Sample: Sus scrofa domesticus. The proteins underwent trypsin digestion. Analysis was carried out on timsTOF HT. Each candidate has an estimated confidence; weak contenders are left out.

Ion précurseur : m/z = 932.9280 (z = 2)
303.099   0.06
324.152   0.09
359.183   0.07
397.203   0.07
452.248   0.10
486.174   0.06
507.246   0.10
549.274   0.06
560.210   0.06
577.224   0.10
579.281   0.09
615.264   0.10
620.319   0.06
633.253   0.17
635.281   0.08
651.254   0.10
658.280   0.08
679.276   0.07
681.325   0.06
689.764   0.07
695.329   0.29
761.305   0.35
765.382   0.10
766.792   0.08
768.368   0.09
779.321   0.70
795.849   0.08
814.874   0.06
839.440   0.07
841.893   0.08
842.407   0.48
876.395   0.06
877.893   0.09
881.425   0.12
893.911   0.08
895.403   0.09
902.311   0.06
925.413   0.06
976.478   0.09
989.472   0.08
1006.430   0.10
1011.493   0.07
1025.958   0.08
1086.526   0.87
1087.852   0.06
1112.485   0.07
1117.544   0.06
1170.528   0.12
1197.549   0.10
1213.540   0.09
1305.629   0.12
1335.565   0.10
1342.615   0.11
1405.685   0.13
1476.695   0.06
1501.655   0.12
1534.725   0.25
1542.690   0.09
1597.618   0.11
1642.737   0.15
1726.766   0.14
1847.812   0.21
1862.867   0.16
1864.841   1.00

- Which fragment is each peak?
  y3 +TFG at 324.152, y4 +K at 452.248, y6 +NE at 695.329, y7 +F at 842.407, y8 +F at 989.472, y9 +P at 1086.526, y11^2+ +FQ at 681.325, y12 +D at 1476.695, b6 at 651.254, b7 +Q at 779.321, b10 +PFF at 1170.528, b14 at 1642.737, b15^2+ +F at 895.403, y10-17 at 1197.549, b5-18 at 486.174, b6-18 at 633.253, b7-18 at 761.305, b9-17 at 1006.430, prec at 1864.841, int. PFFNE at 635.281

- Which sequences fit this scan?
  TTADDFQPFFNEKTFG (0.99)

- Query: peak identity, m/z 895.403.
  The signal at m/z 895.403 is annotated b15^2+: the first 15 residues (TTADDFQPFFNEKTF), charge 2+.

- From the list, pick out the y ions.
  y3, y4, y6, y7, y8, y9, y11 and y12.

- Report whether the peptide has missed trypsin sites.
  The count is 1, after K13.

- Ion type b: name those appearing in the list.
  b6, b7, b10, b14 and b15.